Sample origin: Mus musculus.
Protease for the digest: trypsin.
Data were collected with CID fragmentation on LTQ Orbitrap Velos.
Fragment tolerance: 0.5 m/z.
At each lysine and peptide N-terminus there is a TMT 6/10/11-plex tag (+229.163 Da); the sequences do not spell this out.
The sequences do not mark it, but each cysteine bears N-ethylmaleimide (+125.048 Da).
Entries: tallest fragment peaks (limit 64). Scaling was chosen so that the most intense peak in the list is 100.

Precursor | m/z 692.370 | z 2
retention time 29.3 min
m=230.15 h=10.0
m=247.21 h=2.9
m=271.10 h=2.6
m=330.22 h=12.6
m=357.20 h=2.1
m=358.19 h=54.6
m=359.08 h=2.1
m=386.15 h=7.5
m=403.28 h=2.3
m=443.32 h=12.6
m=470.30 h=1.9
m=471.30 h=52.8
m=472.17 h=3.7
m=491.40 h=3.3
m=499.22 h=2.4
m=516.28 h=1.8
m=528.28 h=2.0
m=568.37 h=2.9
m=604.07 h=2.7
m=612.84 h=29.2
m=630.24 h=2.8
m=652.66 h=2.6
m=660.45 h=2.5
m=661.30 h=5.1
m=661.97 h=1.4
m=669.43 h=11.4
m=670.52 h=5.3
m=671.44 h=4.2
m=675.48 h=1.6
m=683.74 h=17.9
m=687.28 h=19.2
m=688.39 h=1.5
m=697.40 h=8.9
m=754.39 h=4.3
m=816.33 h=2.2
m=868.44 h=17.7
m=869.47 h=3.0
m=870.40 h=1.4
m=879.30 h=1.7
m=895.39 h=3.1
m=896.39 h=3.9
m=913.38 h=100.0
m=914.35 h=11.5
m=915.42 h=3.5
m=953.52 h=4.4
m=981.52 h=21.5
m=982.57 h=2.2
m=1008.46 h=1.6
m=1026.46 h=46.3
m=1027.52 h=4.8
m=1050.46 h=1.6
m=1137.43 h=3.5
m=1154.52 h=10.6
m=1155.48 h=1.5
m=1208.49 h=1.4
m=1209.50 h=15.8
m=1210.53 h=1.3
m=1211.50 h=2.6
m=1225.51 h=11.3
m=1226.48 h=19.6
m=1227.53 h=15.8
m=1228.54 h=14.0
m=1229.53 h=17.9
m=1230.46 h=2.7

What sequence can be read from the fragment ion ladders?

Taking the precursor at m/z 692.370 with its charge of 2+, we get a neutral mass of 1382.725 Da.

Reading from the C-terminal end, the y series starts at water plus a proton (19.018):
y2 403.28: +384.26 = possibly C(+125.05) + R
y3 516.28: +113.00 = L/I
y4 630.24: +113.96 = N
y5 687.28: +57.04 = G
y6 816.33: +129.05 = E
y7 913.38: +97.05 = P
y8 1026.46: +113.08 = L/I
Gap from the last y ion to MH+: 357.27 = Q with the terminal +229.16

Reading the b ions from the N-terminus, with a proton (1.007) as the start:
b1 358.19: +357.18 = Q with the terminal +229.16
b2 471.30: +113.11 = L/I
b3 568.37: +97.07 = P
b4 697.40: +129.03 = E
b5 754.39: +56.99 = G
b6 868.44: +114.05 = N
b7 981.52: +113.08 = L/I
b8 1209.50: +227.98 = C(+125.05)
MH+ minus water minus the last b ion: 156.22 = R

Match = QLPEGNICR, mass (calc.) = 1382.718 Da. These steps cannot tell L from I.

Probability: 99%
Interpreted peaks: 330.22 -> a1 | 358.19 -> b1 | 359.08 -> b1 isotope | 386.15 -> y2-NH3 | 403.28 -> y2 | 443.32 -> a2 | 471.30 -> b2 | 472.17 -> b2 isotope | 499.22 -> y3-NH3 | 516.28 -> y3 | 568.37 -> b3 | 630.24 -> y4 | 687.28 -> y5 | 688.39 -> y5 isotope | 697.40 -> b4 | 754.39 -> b5 | 816.33 -> y6 | 868.44 -> b6 | 869.47 -> b6 isotope | 895.39 -> y7-H2O | 896.39 -> y7-NH3 | 913.38 -> y7 | 914.35 -> y7 isotope | 953.52 -> a7 | 981.52 -> b7 | 982.57 -> b7 isotope | 1008.46 -> y8-H2O | 1026.46 -> y8 | 1027.52 -> y8 isotope | 1209.50 -> b8 | 1210.53 -> b8 isotope